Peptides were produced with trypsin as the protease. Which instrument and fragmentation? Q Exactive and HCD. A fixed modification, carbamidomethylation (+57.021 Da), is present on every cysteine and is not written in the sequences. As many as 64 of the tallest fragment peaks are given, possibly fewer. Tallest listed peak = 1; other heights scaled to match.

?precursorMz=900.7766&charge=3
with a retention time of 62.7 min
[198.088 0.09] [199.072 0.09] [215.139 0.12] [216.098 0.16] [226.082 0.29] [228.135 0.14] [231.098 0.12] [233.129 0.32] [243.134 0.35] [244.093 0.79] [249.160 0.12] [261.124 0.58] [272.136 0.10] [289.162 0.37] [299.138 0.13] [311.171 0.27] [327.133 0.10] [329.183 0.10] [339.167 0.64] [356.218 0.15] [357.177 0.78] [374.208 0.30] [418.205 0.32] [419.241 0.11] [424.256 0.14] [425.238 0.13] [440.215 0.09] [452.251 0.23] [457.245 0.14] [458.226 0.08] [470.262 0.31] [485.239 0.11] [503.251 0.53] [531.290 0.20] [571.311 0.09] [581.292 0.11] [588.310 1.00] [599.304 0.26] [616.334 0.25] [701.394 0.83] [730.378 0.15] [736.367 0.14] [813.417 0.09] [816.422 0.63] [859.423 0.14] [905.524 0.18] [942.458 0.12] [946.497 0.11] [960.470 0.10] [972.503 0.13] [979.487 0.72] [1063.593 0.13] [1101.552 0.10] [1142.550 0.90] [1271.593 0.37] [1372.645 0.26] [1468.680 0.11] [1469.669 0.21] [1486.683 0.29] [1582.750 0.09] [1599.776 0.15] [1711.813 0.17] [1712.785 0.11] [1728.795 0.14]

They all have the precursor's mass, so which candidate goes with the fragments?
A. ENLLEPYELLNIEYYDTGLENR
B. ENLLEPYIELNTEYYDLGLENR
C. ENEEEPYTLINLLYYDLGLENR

Answer B: ENLLEPYIELNTEYYDLGLENR.

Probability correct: 0.99
Annotation:
- y2+ +NR, 289.162
- y3+ +E, 418.205
- y4+ +L, 531.290
- y5+ +G, 588.310
- y6+ +L, 701.394
- y7+ +D, 816.422
- y8+ +Y, 979.487
- y9+ +Y, 1142.550
- y10+ +E, 1271.593
- y11+ +T, 1372.645
- y12+ +N, 1486.683
- y13+ +L, 1599.776
- y14+ +E, 1728.795
- b2+ +EN, 244.093
- b3+ +L, 357.177
- b4+ +L, 470.262
- b5+ +E, 599.304
- b7+ +PY, 859.423
- b8+ +I, 972.503
- b9+ +E, 1101.552
- y2-NH3+, 272.136
- y12-H2O+, 1468.680
- y12-NH3+, 1469.669
- y13-NH3+, 1582.750
- b2-H2O+, 226.082
- b3-H2O+, 339.167
- b4-H2O+, 452.251
- b5-H2O+, 581.292
- a2+, 216.098
- a3+, 329.183
- a5+, 571.311
- internal LE-CO, 215.139
- internal NL, 228.135
- internal TE, 231.098
- internal PY-CO, 233.129
- internal LE, 243.134
- internal PY, 261.124
- internal YY-CO, 299.138
- internal YY, 327.133
- internal LLE, 356.218
- internal PYI, 374.208
- internal ELNT, 458.226
- internal LEPY, 503.251
- internal PYIEL, 616.334
- internal PYIELN, 730.378